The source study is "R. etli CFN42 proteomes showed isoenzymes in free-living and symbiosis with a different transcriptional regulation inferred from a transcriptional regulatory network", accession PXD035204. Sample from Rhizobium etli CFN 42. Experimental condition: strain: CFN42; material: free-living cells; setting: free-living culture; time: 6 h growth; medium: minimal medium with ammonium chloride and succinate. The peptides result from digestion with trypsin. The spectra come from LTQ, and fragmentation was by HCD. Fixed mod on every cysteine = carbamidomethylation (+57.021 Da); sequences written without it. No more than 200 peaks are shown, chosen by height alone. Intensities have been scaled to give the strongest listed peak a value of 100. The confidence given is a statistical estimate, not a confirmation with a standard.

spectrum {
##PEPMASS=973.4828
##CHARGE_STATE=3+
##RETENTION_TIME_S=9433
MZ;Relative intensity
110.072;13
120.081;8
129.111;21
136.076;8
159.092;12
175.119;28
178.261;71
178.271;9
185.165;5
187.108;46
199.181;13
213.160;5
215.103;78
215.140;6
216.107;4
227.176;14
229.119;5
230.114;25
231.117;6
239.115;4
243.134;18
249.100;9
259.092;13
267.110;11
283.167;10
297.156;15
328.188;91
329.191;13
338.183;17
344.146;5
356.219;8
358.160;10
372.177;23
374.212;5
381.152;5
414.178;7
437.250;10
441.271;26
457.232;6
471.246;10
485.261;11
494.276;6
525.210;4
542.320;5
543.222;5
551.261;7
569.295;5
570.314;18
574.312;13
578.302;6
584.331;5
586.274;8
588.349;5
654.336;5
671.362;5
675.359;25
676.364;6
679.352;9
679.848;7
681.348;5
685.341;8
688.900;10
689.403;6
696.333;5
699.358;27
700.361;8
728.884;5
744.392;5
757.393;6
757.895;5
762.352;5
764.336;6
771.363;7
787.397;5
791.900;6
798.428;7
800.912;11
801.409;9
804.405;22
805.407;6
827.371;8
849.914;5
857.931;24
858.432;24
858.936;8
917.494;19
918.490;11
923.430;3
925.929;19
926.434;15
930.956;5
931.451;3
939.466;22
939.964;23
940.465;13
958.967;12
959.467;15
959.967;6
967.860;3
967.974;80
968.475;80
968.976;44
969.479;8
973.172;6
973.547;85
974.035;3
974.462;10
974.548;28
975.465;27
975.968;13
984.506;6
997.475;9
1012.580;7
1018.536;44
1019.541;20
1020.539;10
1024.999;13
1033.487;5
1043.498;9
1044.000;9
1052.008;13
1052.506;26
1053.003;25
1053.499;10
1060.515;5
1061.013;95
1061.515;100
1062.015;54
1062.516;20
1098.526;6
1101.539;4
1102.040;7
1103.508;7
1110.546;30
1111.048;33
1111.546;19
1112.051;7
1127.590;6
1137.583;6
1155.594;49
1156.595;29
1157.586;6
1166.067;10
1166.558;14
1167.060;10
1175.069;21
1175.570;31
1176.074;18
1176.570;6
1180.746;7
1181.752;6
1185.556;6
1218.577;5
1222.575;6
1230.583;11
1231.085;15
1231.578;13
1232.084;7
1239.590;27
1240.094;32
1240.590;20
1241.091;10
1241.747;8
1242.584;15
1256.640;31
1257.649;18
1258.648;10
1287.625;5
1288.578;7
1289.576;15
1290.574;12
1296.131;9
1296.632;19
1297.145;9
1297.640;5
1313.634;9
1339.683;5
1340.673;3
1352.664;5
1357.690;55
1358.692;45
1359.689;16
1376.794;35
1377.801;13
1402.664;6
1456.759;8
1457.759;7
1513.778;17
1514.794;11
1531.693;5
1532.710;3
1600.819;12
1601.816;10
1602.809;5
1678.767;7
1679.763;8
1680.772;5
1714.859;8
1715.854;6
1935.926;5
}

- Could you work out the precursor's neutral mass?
  2917.427 Da, i.e. (m/z − 1.00728) × 3.

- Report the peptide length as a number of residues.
  25 residues long.

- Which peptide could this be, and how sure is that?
    DVLLEEVWGYNSGVTTHTLETHVYR (very strong)

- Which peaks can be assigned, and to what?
  1061.515 [y18²⁺ isotope], 1061.013 [y18²⁺], 328.188 [b3], 967.974 [y17²⁺], 968.475 [y17²⁺ isotope], 215.103 [b2], 1357.690 [y11], 1062.015 [y18²⁺ 2nd isotope], 1155.594 [y9], 187.108 [a2], 1358.692 [y11 isotope], 968.976 [y17²⁺ 2nd isotope], 1018.536 [y8], 1111.048 [y19²⁺ isotope], 1240.094 [y21²⁺ isotope], 1256.640 [y10], 1175.570 [y20²⁺ isotope], 1110.546 [y19²⁺], 1156.595 [y9 isotope], 175.119 [y1], 1239.590 [y21²⁺], 699.358 [b6], 1052.506 [y18-NH3²⁺], 441.271 [b4], 675.359 [y5], 1053.003 [y18-NH3²⁺ isotope], 858.432 [y15²⁺ isotope], 857.931 [y15²⁺], 372.177 [internal LEE], 939.964 [y16²⁺ isotope], 804.405 [y6], 939.466 [y16²⁺], 1175.069 [y20²⁺], 1240.590 [y21²⁺ 2nd isotope], 1062.516 [y18²⁺ 3rd isotope], 1019.541 [y8 isotope], 1296.632 [y22²⁺ isotope], 1111.546 [y19²⁺ 2nd isotope], 917.494 [y7], 1257.649 [y10 isotope], 570.314 [b5], 243.134 [internal LE], 1176.074 [y20²⁺ 2nd isotope], 338.183 [y2], 1513.778 [y13], 1359.689 [y11 2nd isotope], 1231.085 [y21-H2O²⁺ isotope], 959.467 [y17-H2O²⁺ isotope], 227.176 [internal LL], 1166.558 [y20-H2O²⁺ isotope], 110.072 [imm(H)], 940.465 [y16²⁺ 2nd isotope], 574.312 [y4], 259.092 [internal EE], 1231.578 [y21-H2O²⁺ 2nd isotope], 199.181 [internal LL-CO], 1052.008 [y18-H2O²⁺], 329.191 [b3 isotope], 1600.819 [y14], 958.967 [y17-H2O²⁺], 159.092 [imm(W)], 918.490 [y7 isotope], 1514.794 [y13 isotope], 485.261 [internal LLEE], 1230.583 [y21-H2O²⁺], 800.912 [y14²⁺], 1053.499 [y18-NH3²⁺ 2nd isotope], 437.250 [y3], 358.160 [internal EEV], 1258.648 [y10 2nd isotope], 1166.067 [y20-H2O²⁺], 1601.816 [y14 isotope], 471.246 [internal LEEV], 1167.060 [y20-H2O²⁺ 2nd isotope], 1020.539 [y8 2nd isotope], 1241.091 [y21²⁺ 3rd isotope], 1296.131 [y22²⁺], 801.409 [y14²⁺ isotope], 679.352 [y11²⁺], 700.361 [b6 isotope], 136.076 [imm(Y)], 969.479 [y17²⁺ 3rd isotope], 1714.859 [y15], 858.936 [y15²⁺ 2nd isotope], 356.219 [internal LLE], 1456.759 [y12], 1102.040 [y19-NH3²⁺], 679.848 [y11²⁺ isotope], 798.428 [b7], 1457.759 [y12 isotope], 1232.084 [y21-H2O²⁺ 3rd isotope], 1112.051 [y19²⁺ 3rd isotope], 215.140 [internal TL], 1715.854 [y15 isotope], 959.967 [y17-H2O²⁺ 2nd isotope], 791.900 [y14-H2O²⁺], 1137.583 [y9-H2O], 1176.570 [y20²⁺ 3rd isotope], 757.393 [y13²⁺], 805.407 [y6 isotope], 676.364 [y5 isotope], 578.302 [y9²⁺], 984.506 [b8], 930.956 [y16-NH3²⁺], 728.884 [y12²⁺], 1287.625 [y22-NH3²⁺], 542.320 [a5], 1602.809 [y14 2nd isotope], 569.295 [y9-H2O²⁺], 229.119 [internal EV], 671.362 [a6], 213.160 [internal VL], 1339.683 [y11-H2O], 681.348 [b6-H2O], 185.165 [internal VL-CO], 1352.664 [y23²⁺], 757.895 [y13²⁺ isotope], 1101.539 [y19-H2O²⁺], 239.115 [internal TH], 216.107 [b2 isotope], 931.451 [y16-NH3²⁺ isotope]

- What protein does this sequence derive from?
  Two-component response regulator protein (RHE_CH03968, Q2K373), residues 177 to 201.

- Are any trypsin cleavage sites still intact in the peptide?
  No, none.

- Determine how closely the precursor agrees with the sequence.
  The mass error is +0.7 ppm, as the calculated m/z is 973.4822.

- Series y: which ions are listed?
  y1, y2, y3, y4, y5, y6, y7, y8, y9, y10, y11, y12, y13, y14, y15, y16, y17, y18, y19, y20, y21, y22 and y23.